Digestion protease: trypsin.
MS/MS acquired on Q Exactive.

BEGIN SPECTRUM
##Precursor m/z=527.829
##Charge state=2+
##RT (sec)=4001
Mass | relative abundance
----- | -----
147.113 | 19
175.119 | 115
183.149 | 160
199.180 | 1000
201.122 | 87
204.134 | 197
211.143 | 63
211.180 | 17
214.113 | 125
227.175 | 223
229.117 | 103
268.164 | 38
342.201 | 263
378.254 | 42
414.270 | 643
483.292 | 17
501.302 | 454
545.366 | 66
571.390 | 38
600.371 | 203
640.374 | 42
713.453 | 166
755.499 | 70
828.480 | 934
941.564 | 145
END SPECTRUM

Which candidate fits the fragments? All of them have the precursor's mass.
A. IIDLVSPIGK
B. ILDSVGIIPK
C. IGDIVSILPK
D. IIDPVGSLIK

A; IIDLVSPIGK. Ion matches (b and y): 10 for A, 6 for B, 2 for C and 6 for D.

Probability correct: 0.99
What each peak is: 147.113 (y1); 204.134 (y2); 414.270 (y4); 501.302 (y5); 600.371 (y6); 713.453 (y7); 828.480 (y8); 941.564 (y9); 227.175 (b2); 342.201 (b3); 483.292 (y5-H2O); 199.180 (a2); 183.149 (internal-PI-CO); 201.122 (internal-ID-CO); 211.143 (internal-PI); 229.117 (internal-ID); 268.164 (internal-PIG)